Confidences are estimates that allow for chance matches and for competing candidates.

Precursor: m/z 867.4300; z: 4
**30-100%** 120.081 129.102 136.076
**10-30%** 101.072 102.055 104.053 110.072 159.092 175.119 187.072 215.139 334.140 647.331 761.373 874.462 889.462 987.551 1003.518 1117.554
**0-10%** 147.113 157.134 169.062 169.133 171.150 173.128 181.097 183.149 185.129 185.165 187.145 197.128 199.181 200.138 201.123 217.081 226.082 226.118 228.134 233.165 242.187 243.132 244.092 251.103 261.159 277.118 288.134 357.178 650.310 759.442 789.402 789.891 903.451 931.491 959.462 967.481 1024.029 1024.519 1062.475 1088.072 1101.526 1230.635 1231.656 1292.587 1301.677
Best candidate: EGFLKGEDGEMVKLENLFEALNNKNC[+57.0215]QALR
P(correct): 0.99
Modifications: carbamidomethylation on C26 | Elemental formula: C149H240N42O49S2 | Calculated monoisotopic mass: 3465.7021 Da | Precursor error: -3.2 ppm | Taxon: Homo sapiens | Neutral mass: 3465.691 Da
Ions assigned: 175.12: y1+, 647.33: y5+, 889.46: y7+, 1003.52: y8+, 1117.55: y9+, 1230.64: y10+, 1301.68: y11+, 789.40: y13++, 967.48: y16++, 1024.03: y17++, 1088.07: y18++, 187.07: b2+, 334.14: b3+, 1062.48: b10+, 1292.59: b12+, 169.06: b2-H2O+, 102.06: a1+, 157.13: int AL-CO, 185.13: int AL, 200.14: int NL-CO, 215.14: int LE-CO, 226.08: int EN-H2O, 228.13: int NL, 233.17: int FL-CO, 242.19: int LK, 243.13: int LE, 244.09: int EN, 261.16: int FL, 277.12: int FE, 357.18: int LEN, 101.07: imm(Q), 104.05: imm(M), 120.08: imm(F)

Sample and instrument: The sample analysed here came from Homo sapiens. Conditions of this sample: material: peripheral blood mononuclear cells; treatment: inflammatory stimulation plus dexamethasone; extract: cytoplasmic proteins. The digest was prepared with trypsin. The method of fragmentation was HCD.